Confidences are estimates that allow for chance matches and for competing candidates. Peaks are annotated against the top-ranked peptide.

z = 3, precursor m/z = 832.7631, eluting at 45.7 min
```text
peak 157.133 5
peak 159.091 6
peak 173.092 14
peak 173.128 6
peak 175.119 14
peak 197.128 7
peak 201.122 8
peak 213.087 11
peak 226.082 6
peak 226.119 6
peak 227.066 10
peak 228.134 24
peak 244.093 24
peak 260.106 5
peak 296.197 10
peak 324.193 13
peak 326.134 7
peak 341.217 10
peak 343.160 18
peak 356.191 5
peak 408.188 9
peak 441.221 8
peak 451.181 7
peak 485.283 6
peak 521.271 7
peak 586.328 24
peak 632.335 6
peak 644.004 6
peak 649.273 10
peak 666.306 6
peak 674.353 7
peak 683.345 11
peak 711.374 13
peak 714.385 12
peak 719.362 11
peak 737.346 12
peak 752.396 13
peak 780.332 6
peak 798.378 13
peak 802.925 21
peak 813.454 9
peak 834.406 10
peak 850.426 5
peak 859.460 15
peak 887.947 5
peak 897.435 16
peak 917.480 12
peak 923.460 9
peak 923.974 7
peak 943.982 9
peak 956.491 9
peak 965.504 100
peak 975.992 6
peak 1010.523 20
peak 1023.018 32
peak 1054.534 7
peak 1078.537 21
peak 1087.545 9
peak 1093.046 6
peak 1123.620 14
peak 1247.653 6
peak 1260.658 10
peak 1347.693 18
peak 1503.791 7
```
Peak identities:
- 175.12: y(1) +R
- 441.22: y(3) +HE
- 683.35: y(5) +EI
- 798.38: y(6) +D
- 897.44: y(7) +V
- 1010.52: y(8) +L
- 1123.62: y(9) +L
- 1260.66: y(10) +H
- 1347.69: y(11) +S
- 674.35: y(11)++
- 1503.79: y(13) +GV
- 752.40: y(13)++
- 802.93: y(14)++ +T
- 859.46: y(15)++ +L
- 965.50: y(17)++ +PD
- 1023.02: y(18)++ +D
- 324.19: b(3) +[-17.0265]-QLV
- 956.49: y(17)-H2O++
- 1078.54: y(19)-NH3++
- 197.13: a(2)
- 296.20: a(3)
- 213.09: internal DP
- 228.13: internal VQ
- 244.09: internal QD
- 341.22: internal LVQ
- 343.16: internal VQD
Sequence: [-17.0265]-QLVQDPDLTGVSHLLVDEIHER [0.99]
Chemical formula: C109H174N30O37
Precursor error: +0.7 ppm
Backbone bonds with an ion: 15 of 21
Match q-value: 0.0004
Residues the ladder does not order: Q1-V3, P6-D7, G10-V11, E18-I19, H20-E21

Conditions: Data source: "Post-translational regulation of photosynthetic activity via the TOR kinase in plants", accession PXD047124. Organism(s): Nicotiana benthamiana. Experimental condition: material: leaf; treatment: AZD-8055 (TOR inhibitor); dose: 10 µM. Digestion was done with trypsin. Precursors were fragmented using HCD; instrument: Q Exactive.